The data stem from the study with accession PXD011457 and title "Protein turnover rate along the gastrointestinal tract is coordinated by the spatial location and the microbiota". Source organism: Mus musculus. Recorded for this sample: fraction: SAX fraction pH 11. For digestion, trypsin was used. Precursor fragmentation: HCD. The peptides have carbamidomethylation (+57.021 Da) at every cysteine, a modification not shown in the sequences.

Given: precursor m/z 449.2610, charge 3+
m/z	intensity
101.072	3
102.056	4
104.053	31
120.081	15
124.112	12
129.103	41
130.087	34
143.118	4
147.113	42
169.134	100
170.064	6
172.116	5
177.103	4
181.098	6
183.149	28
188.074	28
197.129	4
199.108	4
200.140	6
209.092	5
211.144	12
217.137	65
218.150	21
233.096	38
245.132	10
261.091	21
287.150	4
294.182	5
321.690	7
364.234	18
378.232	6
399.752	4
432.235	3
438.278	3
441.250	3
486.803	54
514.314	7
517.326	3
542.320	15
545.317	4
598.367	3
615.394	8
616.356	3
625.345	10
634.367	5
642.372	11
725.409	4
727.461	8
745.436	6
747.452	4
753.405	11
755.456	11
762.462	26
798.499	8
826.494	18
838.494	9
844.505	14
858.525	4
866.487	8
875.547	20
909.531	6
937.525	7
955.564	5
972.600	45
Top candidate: IMEPLFRQLAK
Conf.: 99%
PTMs: none; Theoretical neutral mass: 1344.7588 Da; Precursor mass error: +1.8 ppm; Matched intensity: 63%; Bond coverage: 7 of 10; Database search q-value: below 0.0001; From protein: Serine/threonine-protein phosphatase 2A 56 kDa regulatory subunit gamma isoform (Ppp2r5c, Q60996); Protein positions: 323-333; Protein's organism: Mus musculus
Interpreted peaks: immonium Q at 101.072, immonium E at 102.056, immonium M at 104.053, immonium F at 120.081, y1-H2O at 129.103, y1-NH3 at 130.087, y1 at 147.113, internal PL-CO at 183.149, y2-H2O at 200.140, internal PL at 211.144, a2 at 217.137, y2 at 218.150, internal ME-CO at 233.096, b2 at 245.132, internal ME at 261.091, internal FRQ at 432.235, y7^2+ at 438.278, y8^2+ at 486.803, internal PLFR at 514.314, y9-H2O^2+ at 542.320, internal LFRQ at 545.317, y5-NH3 at 598.367, y5 at 615.394, internal PLFRQ at 642.372, y6-NH3 at 745.436, internal PLFRQL at 755.456, y6 at 762.462, y7-NH3 at 858.525, y7 at 875.547, y8-NH3 at 955.564, y8 at 972.600